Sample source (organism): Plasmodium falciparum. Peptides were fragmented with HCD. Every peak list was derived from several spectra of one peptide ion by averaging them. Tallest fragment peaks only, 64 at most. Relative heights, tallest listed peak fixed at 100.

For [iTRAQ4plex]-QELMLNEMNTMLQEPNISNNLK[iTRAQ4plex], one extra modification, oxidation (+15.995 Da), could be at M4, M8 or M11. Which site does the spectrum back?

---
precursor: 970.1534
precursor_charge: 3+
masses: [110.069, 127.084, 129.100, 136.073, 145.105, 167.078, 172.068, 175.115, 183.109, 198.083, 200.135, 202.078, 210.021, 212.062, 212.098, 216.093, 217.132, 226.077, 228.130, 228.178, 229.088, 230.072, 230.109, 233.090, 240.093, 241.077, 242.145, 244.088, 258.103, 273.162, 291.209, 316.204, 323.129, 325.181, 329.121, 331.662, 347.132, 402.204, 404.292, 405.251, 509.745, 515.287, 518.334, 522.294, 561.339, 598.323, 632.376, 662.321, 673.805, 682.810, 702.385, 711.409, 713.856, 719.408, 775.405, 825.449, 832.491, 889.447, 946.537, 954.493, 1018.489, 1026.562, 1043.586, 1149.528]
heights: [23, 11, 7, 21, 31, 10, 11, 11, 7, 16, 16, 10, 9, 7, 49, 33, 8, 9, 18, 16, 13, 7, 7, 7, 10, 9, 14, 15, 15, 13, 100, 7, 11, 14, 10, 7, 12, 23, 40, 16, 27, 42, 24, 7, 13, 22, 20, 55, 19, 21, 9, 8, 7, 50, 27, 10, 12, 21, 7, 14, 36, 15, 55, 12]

Site = M4; peptide = [iTRAQ4plex]-QELM[Oxidation]LNEMNTMLQEPNISNNLK[iTRAQ4plex]. ion(s): b4 at 662.321, b5 at 775.405 and b6 at 889.447 | fits: M4 | does not fit: M8. Take b4 at 662.321, b5 at 775.405 and b6 at 889.447: this evidence fits M4 and not M11.

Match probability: 0.99
Annotation: 291.21 -> y1, 404.29 -> y2, 518.33 -> y3, 632.38 -> y4, 719.41 -> y5, 832.49 -> y6, 946.54 -> y7, 1043.59 -> y8, 522.29 -> y8(2+), 273.16 -> b1, 402.20 -> b2, 515.29 -> b3, 662.32 -> b4, 775.41 -> b5, 889.45 -> b6, 1018.49 -> b7, 1149.53 -> b8, 702.39 -> y5-NH3, 1026.56 -> y8-NH3, 598.32 -> b4-CH4SO, 711.41 -> b5-CH4SO, 825.45 -> b6-CH4SO, 954.49 -> b7-CH4SO, 198.08 -> internal NT-H2O, 200.14 -> internal LN-CO, 202.08 -> internal SN, 212.10 -> internal PN, 216.09 -> internal NT, 226.08 -> internal NE-H2O, 228.13 -> internal LN, 229.09 -> internal NN, 230.11 -> internal QE-CO, 233.09 -> internal TM, 240.09 -> internal QE-H2O, 242.15 -> internal LQ, 244.09 -> internal NE, 258.10 -> internal QE, 325.18 -> internal PNI, 329.12 -> internal MNT-H2O, 347.13 -> internal MNT, 145.11 -> intact tag